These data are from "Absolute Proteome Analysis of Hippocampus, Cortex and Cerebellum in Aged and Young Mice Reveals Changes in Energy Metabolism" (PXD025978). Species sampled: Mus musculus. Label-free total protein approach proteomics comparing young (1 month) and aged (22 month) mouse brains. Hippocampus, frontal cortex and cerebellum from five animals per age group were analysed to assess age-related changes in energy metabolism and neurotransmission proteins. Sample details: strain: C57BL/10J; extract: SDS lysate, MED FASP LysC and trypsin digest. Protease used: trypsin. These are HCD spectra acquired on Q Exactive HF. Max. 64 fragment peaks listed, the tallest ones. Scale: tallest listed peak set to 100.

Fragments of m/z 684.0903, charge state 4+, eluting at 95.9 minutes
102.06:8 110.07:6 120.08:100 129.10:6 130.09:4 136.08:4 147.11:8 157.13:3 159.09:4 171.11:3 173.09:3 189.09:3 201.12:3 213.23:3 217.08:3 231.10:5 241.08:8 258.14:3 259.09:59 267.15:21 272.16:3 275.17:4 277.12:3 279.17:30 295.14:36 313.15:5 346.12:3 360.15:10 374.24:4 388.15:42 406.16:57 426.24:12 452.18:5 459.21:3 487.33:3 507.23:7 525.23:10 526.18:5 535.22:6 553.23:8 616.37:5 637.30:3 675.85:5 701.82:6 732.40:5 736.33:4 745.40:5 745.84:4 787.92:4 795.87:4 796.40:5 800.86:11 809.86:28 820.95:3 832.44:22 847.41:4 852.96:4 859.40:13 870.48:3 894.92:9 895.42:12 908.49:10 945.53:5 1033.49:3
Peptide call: SDEGHPFRAYLESEVAISEELVQK (0.99)
Mods: none; Elemental formula: C120H185N31O42; Calculated mass: 2732.3293 Da; Matched intensity: 41%; Bond coverage: 12 of 23; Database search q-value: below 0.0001; Organism: Mus musculus; Order taken from the database: S1-L11, S13-E14
Interpreted peaks:
102.06: E immonium
110.07: H immonium
120.08: F immonium
129.10: y1-H2O
130.09: y1-NH3
136.08: Y immonium
147.11: y1
258.14: y2-NH3
275.17: y2
346.12: ESE internal
374.24: y3
459.21: LESE internal
487.33: y4
616.37: y5
637.30: b11(2+)
701.82: b12(2+)
736.33: b13-H2O(2+)
745.40: y6
800.86: b14-H2O(2+)
809.86: b14(2+)
832.44: y7
859.40: b15(2+)
894.92: b16(2+)
895.42: b16(2+) M+1
945.53: y8